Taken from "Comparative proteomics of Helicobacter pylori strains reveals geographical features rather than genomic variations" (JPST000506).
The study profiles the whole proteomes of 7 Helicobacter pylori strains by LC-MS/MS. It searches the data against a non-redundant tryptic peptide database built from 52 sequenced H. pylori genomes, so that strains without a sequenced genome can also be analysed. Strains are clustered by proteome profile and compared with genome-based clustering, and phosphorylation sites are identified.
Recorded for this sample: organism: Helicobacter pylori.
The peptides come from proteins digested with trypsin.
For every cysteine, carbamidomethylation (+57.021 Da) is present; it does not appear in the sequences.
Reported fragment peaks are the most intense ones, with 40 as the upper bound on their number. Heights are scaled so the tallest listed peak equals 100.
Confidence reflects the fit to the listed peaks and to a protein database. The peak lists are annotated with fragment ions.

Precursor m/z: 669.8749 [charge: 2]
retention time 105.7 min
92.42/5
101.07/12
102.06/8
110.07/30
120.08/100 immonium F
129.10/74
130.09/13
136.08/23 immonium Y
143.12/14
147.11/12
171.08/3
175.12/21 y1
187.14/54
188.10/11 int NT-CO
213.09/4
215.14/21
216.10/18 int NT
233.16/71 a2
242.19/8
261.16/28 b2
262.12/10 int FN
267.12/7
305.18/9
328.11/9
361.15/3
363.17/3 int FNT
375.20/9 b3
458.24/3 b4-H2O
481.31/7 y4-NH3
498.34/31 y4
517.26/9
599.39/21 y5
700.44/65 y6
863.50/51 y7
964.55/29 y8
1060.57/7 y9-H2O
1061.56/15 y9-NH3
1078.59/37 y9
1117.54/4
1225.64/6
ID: LFNTYTTPLLR (very high)
Modifications: none; Formula: C63H99N15O17; Theoretical neutral mass: 1337.7343 Da; Precursor mass error: +0.7 ppm; Matched intensity: 65%; Cleavages seen: 7 of 10; Protein match: DNA polymerase I (polA, P56105); Protein positions: 602-612; Species: Helicobacter pylori; Order not shown by the fragments: L1-F2, P8-L10